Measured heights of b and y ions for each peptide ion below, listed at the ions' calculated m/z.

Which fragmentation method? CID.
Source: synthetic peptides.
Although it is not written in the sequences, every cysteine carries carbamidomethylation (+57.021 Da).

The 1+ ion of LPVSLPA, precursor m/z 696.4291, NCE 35
- mass = 310.213, I = 5, id = b3
- mass = 387.224, I = 2, id = y4
- mass = 397.245, I = 18, id = b4
- mass = 510.329, I = 100, id = b5
- mass = 583.345, I = 2, id = y6
- mass = 607.381, I = 2, id = b6

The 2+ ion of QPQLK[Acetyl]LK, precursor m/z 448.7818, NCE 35
- mass = 147.113, I = 20, id = y1
- mass = 226.119, I = 2, id = b2
- mass = 260.197, I = 100, id = y2
- mass = 272.197, I = 1, id = y4²⁺
- mass = 319.187, I = 2, id = b5²⁺
- mass = 336.226, I = 26, id = y5²⁺
- mass = 354.177, I = 1, id = b3
- mass = 375.729, I = 1, id = b6²⁺
- mass = 384.753, I = 2, id = y6²⁺
- mass = 430.302, I = 86, id = y3
- mass = 467.261, I = 14, id = b4
- mass = 543.386, I = 51, id = y4
- mass = 637.367, I = 2, id = b5
- mass = 671.445, I = 10, id = y5
- mass = 750.451, I = 4, id = b6
- mass = 768.498, I = 5, id = y6

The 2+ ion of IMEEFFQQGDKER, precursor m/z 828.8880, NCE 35
- mass = 245.132, I = 2, id = b2
- mass = 304.162, I = 6, id = y2
- mass = 366.685, I = 2, id = y6²⁺
- mass = 374.174, I = 8, id = b3
- mass = 430.715, I = 4, id = y7²⁺
- mass = 432.257, I = 61, id = y3
- mass = 503.217, I = 10, id = b4
- mass = 504.249, I = 8, id = y8²⁺
- mass = 547.283, I = 9, id = y4
- mass = 577.783, I = 18, id = y9²⁺
- mass = 604.305, I = 64, id = y5
- mass = 642.304, I = 49, id = y10²⁺
- mass = 650.285, I = 16, id = b5
- mass = 677.311, I = 6, id = b11²⁺
- mass = 706.826, I = 78, id = y11²⁺
- mass = 732.363, I = 57, id = y6
- mass = 741.832, I = 43, id = b12²⁺
- mass = 772.346, I = 69, id = y12²⁺
- mass = 797.354, I = 41, id = b6
- mass = 860.422, I = 50, id = y7
- mass = 925.412, I = 16, id = b7
- mass = 1007.490, I = 100, id = y8
- mass = 1053.471, I = 15, id = b8
- mass = 1110.492, I = 3, id = b9
- mass = 1154.559, I = 74, id = y9
- mass = 1225.519, I = 31, id = b10
- mass = 1283.601, I = 19, id = y10
- mass = 1353.614, I = 6, id = b11
- mass = 1412.644, I = 22, id = y11
- mass = 1482.657, I = 18, id = b12
- mass = 1543.685, I = 1, id = y12

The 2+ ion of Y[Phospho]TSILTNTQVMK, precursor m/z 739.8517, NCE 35
- mass = 278.153, I = 4, id = y2
- mass = 345.085, I = 22, id = b2
- mass = 360.689, I = 1, id = y6²⁺
- mass = 377.222, I = 6, id = y3
- mass = 432.117, I = 11, id = b3
- mass = 467.755, I = 2, id = y8²⁺
- mass = 505.280, I = 8, id = y4
- mass = 524.297, I = 1, id = y9²⁺
- mass = 545.201, I = 13, id = b4
- mass = 567.813, I = 26, id = y10²⁺
- mass = 606.328, I = 10, id = y5
- mass = 618.337, I = 3, id = y11²⁺
- mass = 658.285, I = 24, id = b5
- mass = 720.371, I = 30, id = y6
- mass = 759.332, I = 6, id = b6
- mass = 821.419, I = 80, id = y7
- mass = 873.375, I = 3, id = b7
- mass = 934.503, I = 100, id = y8
- mass = 974.423, I = 4, id = b8
- mass = 1047.587, I = 15, id = y9
- mass = 1102.482, I = 3, id = b9
- mass = 1134.619, I = 21, id = y10
- mass = 1201.550, I = 8, id = b10
- mass = 1332.591, I = 8, id = b11

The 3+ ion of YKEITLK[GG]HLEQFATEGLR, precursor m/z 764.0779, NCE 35
- mass = 288.203, I = 2, id = y2
- mass = 292.166, I = 24, id = b2
- mass = 318.174, I = 2, id = b5²⁺
- mass = 323.680, I = 2, id = y6²⁺
- mass = 345.224, I = 20, id = y3
- mass = 374.716, I = 3, id = b6²⁺
- mass = 397.214, I = 2, id = y7²⁺
- mass = 421.208, I = 21, id = b3
- mass = 461.243, I = 5, id = y8²⁺
- mass = 474.267, I = 12, id = y4
- mass = 495.785, I = 2, id = b7²⁺
- mass = 525.764, I = 4, id = y9²⁺
- mass = 534.292, I = 19, id = b4
- mass = 564.314, I = 16, id = b8²⁺
- mass = 575.315, I = 38, id = y5
- mass = 582.306, I = 4, id = y10²⁺
- mass = 620.856, I = 30, id = b9²⁺
- mass = 635.340, I = 10, id = b5
- mass = 646.352, I = 50, id = y6
- mass = 650.836, I = 37, id = y11²⁺
- mass = 685.377, I = 73, id = b10²⁺
- mass = 748.424, I = 17, id = b6
- mass = 749.407, I = 29, id = b11²⁺
- mass = 771.905, I = 20, id = y12²⁺
- mass = 793.420, I = 47, id = y7
- mass = 822.941, I = 30, id = b12²⁺
- mass = 828.447, I = 37, id = y13²⁺
- mass = 858.459, I = 47, id = b13²⁺
- mass = 878.971, I = 63, id = y14²⁺
- mass = 908.983, I = 19, id = b14²⁺
- mass = 921.479, I = 45, id = y8
- mass = 935.513, I = 100, id = y15²⁺
- mass = 973.505, I = 23, id = b15²⁺
- mass = 990.562, I = 41, id = b7
- mass = 1000.034, I = 99, id = y16²⁺
- mass = 1050.521, I = 44, id = y9
- mass = 1058.557, I = 15, id = b17²⁺
- mass = 1064.081, I = 3, id = y17²⁺
- mass = 1127.621, I = 8, id = b8
- mass = 1163.605, I = 20, id = y10
- mass = 1240.705, I = 2, id = b9
- mass = 1300.664, I = 17, id = y11
- mass = 1369.747, I = 2, id = b10
- mass = 1542.802, I = 1, id = y12

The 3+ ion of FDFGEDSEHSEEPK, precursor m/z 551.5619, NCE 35
- mass = 244.166, I = 4, id = y2
- mass = 263.103, I = 17, id = b2
- mass = 410.171, I = 3, id = b3
- mass = 471.712, I = 6, id = y8²⁺
- mass = 529.225, I = 6, id = y9²⁺
- mass = 589.283, I = 2, id = y5
- mass = 593.747, I = 6, id = y10²⁺
- mass = 622.257, I = 27, id = y11²⁺
- mass = 695.792, I = 100, id = y12²⁺
- mass = 705.260, I = 4, id = b12²⁺
- mass = 753.786, I = 27, id = b13²⁺